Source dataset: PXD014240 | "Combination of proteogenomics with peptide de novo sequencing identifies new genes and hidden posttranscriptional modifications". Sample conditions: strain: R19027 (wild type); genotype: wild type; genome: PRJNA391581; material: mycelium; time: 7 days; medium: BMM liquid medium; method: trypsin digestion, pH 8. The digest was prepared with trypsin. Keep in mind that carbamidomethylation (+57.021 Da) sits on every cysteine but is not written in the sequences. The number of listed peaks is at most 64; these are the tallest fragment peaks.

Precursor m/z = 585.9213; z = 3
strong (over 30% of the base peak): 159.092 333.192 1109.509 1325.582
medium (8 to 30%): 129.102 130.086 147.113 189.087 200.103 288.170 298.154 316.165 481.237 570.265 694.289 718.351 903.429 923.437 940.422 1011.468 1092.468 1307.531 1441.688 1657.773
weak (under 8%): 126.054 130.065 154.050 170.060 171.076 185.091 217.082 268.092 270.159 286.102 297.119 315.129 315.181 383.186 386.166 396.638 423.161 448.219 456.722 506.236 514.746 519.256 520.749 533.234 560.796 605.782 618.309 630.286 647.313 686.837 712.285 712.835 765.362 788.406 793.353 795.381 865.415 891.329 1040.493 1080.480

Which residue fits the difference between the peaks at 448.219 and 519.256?
The separation is 71.037, consistent with alanine (A) at residue mass 71.037.

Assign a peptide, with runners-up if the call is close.
1) SES[+79.9663]HDRVFAQADWK | very likely

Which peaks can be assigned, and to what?
129.102 (y1-18) | 130.086 (y1-17) | 147.113 (y1) | 159.092 (W immonium) | 189.087 (a2) | 200.103 (int(AQ)) | 217.082 (b2) | 286.102 (b3-98) | 315.129 (int(QAD)) | 315.181 (y2-18) | 316.165 (y2-17) | 333.192 (y2) | 386.166 (int(AQAD)) | 396.638 (b6^2) | 423.161 (b4-98) | 448.219 (y3) | 506.236 (b9-98^2) | 519.256 (y4) | 560.796 (y9^2) | 570.265 (b10-98^2) | 605.782 (b11-98^2) | 618.309 (y10^2) | 630.286 (y5-17) | 647.313 (y5) | 686.837 (y11^2) | 694.289 (b6-98) | 712.285 (b12^2) | 718.351 (y6) | 793.353 (b7-98) | 865.415 (y7) | 891.329 (b7) | 940.422 (b8-98) | 1011.468 (b9-98) | 1325.582 (b12-98) | 1441.688 (y12-98)

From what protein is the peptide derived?
Uncharacterized protein (SMACR_01474, A0A8S8ZUC3), residues 150 to 163.

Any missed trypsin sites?
1, namely after R6.

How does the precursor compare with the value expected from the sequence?
Computed m/z 585.9211, giving +0.4 ppm error.